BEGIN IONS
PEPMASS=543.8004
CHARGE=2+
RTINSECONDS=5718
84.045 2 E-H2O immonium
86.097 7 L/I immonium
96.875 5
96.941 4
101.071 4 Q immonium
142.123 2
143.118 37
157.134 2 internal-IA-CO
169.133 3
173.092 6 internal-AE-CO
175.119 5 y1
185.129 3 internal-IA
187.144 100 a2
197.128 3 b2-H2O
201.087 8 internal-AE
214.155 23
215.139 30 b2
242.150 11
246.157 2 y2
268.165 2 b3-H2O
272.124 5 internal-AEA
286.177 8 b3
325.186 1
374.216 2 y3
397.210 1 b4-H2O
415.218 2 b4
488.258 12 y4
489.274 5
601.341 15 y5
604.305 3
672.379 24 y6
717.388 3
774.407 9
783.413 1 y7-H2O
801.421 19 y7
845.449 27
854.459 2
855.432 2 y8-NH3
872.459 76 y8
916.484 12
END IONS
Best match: TIAEAINQAR - firm
PTMs: none; Molecular formula: C45H79N15O16; Precursor error: +3.1 ppm; Intensity explained: 70%; Backbone bonds with an ion: 8 of 9; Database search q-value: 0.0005; Order not fixed by the main ion series: T1-I2

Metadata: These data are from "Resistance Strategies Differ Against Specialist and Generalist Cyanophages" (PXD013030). Experimental condition: organism: Synechococcus; treatment: cyanophage infection. Peptides were produced with trypsin as the protease. Instrument: Q Exactive; fragmentation: HCD.